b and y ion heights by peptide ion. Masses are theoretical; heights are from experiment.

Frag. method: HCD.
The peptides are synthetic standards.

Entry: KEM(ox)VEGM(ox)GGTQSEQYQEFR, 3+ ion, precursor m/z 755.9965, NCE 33
{175.119, 529} = y1
{258.145, 100} = b2
{317.149, 50} = b5^2
{322.187, 799} = y2
{345.660, 40} = b6^2
{371.680, 50} = y5^2
{405.180, 150} = b3
{419.178, 120} = b7^2
{447.688, 90} = b8^2
{451.230, 509} = y3
{504.249, 220} = b4
{526.723, 190} = b10^2
{579.289, 709} = y4
{590.752, 30} = b11^2
{633.291, 240} = b5
{690.313, 320} = b6
{742.352, 999} = y5
{837.348, 180} = b7
{870.410, 919} = y6
{894.370, 80} = b8
{951.391, 140} = b9
{999.453, 440} = y7
{1052.439, 100} = b10
{1069.444, 130} = y18^2
{1086.485, 799} = y8
{1180.497, 80} = b11
{1214.544, 130} = y9
{1315.591, 40} = y10

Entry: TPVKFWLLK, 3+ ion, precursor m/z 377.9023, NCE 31
{147.113, 999} = y1
{199.108, 75} = b2
{260.197, 875} = y2
{373.281, 650} = y3
{417.765, 262} = y6^2
{467.300, 150} = y7^2
{515.826, 162} = y8^2
{559.360, 425} = y4
{706.429, 912} = y5
{834.524, 887} = y6
{933.592, 337} = y7

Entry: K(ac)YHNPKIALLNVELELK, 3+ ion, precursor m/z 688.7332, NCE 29
{147.113, 230} = y1
{260.197, 480} = y2
{334.176, 100} = b2
{389.239, 100} = y3
{405.716, 500} = b6^2
{462.259, 609} = b7^2
{471.235, 230} = b3
{497.777, 599} = b8^2
{502.324, 230} = y4
{554.319, 649} = b9^2
{585.278, 619} = b4
{610.861, 320} = b10^2
{631.366, 420} = y5
{667.883, 180} = b11^2
{682.331, 50} = b5
{717.417, 170} = b12^2
{730.435, 340} = y6
{740.461, 110} = y13^2
{781.938, 250} = b13^2
{797.482, 90} = y14^2
{810.426, 320} = b6
{838.480, 160} = b14^2
{844.477, 999} = y7
{866.012, 200} = y15^2
{903.001, 190} = b15^2
{923.510, 140} = b7
{947.543, 30} = y16^2
{957.562, 849} = y8
{994.547, 150} = b8
{1070.646, 330} = y9
{1107.631, 110} = b9
{1141.683, 470} = y10
{1220.715, 50} = b10
{1254.767, 200} = y11
{1479.915, 30} = y13

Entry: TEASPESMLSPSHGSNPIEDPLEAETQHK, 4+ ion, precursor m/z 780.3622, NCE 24
{147.113, 51} = y1
{231.098, 779} = b2
{284.172, 34} = y2
{302.135, 305} = b3
{389.167, 271} = b4
{513.278, 34} = y4
{526.772, 339} = y9^2
{584.286, 85} = y10^2
{615.262, 17} = b6
{642.321, 51} = y5
{648.807, 51} = y11^2
{695.999, 34} = y19^3
{713.358, 102} = y6
{725.010, 68} = y20^3
{753.875, 119} = y13^2
{762.705, 51} = y21^3
{806.385, 34} = y22^3
{806.849, 85} = b16^2
{835.396, 51} = y23^3
{842.400, 102} = y7
{878.410, 34} = y24^3
{882.924, 34} = y16^2
{910.761, 999} = y25^3
{939.771, 254} = y26^3
{951.453, 34} = y17^2
{955.484, 68} = y8
{963.450, 372} = y27^3
{1033.952, 34} = b20^2
{1043.495, 119} = y19^2
{1052.537, 186} = y9
{1087.011, 102} = y20^2
{1143.553, 68} = y21^2
{1167.564, 102} = y10
{1252.590, 51} = y23^2
{1296.607, 102} = y11
{1506.743, 17} = y13

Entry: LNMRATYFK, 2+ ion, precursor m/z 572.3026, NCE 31
{147.113, 666} = y1
{228.134, 67} = b2
{294.181, 466} = y2
{457.245, 100} = y3
{515.276, 67} = b4
{515.761, 133} = y8^2
{629.329, 33} = y5
{687.361, 266} = b6
{850.424, 999} = b7
{916.471, 133} = y7
{997.492, 766} = b8
{1030.514, 133} = y8

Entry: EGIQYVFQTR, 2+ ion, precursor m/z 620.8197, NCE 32
{175.119, 90} = y1
{187.071, 210} = b2
{276.167, 120} = y2
{300.155, 80} = b3
{404.225, 190} = y3
{428.214, 50} = b4
{471.246, 20} = y7^2
{551.294, 759} = y4
{591.277, 30} = b5
{650.362, 739} = y5
{690.346, 20} = b6
{813.425, 999} = y6
{941.484, 480} = y7
{1054.568, 20} = y8
{1111.589, 10} = y9

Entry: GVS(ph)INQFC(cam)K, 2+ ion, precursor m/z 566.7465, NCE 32
{147.113, 210} = y1
{157.097, 160} = b2
{307.143, 470} = y2
{324.096, 140} = b3
{348.660, 30} = y5^2
{454.212, 410} = y3
{582.270, 210} = y4
{679.281, 170} = b6
{696.313, 999} = y5
{809.397, 150} = y6
{976.396, 150} = y7

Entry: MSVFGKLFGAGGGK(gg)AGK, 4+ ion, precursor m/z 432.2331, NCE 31
{147.113, 150} = y1
{204.134, 350} = y2
{219.080, 400} = b2
{259.158, 120} = y4^2
{275.171, 420} = y3
{287.669, 290} = y5^2
{316.180, 360} = y6^2
{318.148, 60} = b3
{344.690, 220} = y7^2
{380.209, 130} = y8^2
{402.231, 90} = y12^3
{408.720, 50} = y9^2
{470.261, 80} = y14^3
{482.254, 30} = y10^2
{484.257, 30} = b9^2
{517.309, 240} = y4
{538.796, 40} = y11^2
{574.331, 699} = y5
{602.844, 350} = y12^2
{631.352, 999} = y6
{688.374, 779} = y7
{704.888, 979} = y14^2
{759.411, 290} = y8
{763.417, 60} = b7
{816.432, 500} = y9
{910.486, 30} = b8
{963.501, 450} = y10
{1076.585, 200} = y11
{1095.566, 20} = b11

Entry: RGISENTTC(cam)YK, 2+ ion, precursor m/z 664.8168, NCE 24
{147.113, 609} = y1
{310.176, 779} = y2
{379.693, 50} = b7^2
{470.207, 500} = y3
{543.289, 200} = b5
{571.254, 160} = y4
{672.302, 120} = y5
{758.379, 150} = b7
{786.345, 220} = y6
{859.427, 450} = b8
{1002.420, 120} = y8
{1019.457, 999} = b9
{1172.525, 170} = y10
{1182.521, 819} = b10

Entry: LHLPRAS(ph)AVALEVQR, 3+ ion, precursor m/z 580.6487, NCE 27
{175.119, 20} = y1
{251.150, 519} = b2
{322.690, 10} = y5^2
{358.208, 10} = y6^2
{364.234, 230} = b3
{402.246, 40} = y3
{428.215, 20} = b7^2
{513.268, 80} = b9^2
{531.289, 80} = y4
{548.787, 70} = b10^2
{605.329, 30} = b11^2
{644.373, 90} = y5
{669.850, 30} = b12^2
{688.856, 639} = y12^2
{715.410, 150} = y6
{719.384, 10} = b13^2
{745.398, 999} = y13^2
{813.927, 50} = y14^2
{885.515, 50} = y8
{1025.529, 10} = b9

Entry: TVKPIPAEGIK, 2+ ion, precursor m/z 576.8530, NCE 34
{147.113, 70} = y1
{201.123, 80} = b2
{260.197, 10} = y2
{317.218, 80} = y3
{412.747, 30} = y8^2
{446.261, 40} = y4
{476.795, 300} = y9^2
{517.298, 10} = y5
{539.355, 20} = b5
{614.351, 749} = y6
{727.435, 80} = y7
{824.488, 999} = y8
{893.509, 20} = b9
{952.583, 160} = y9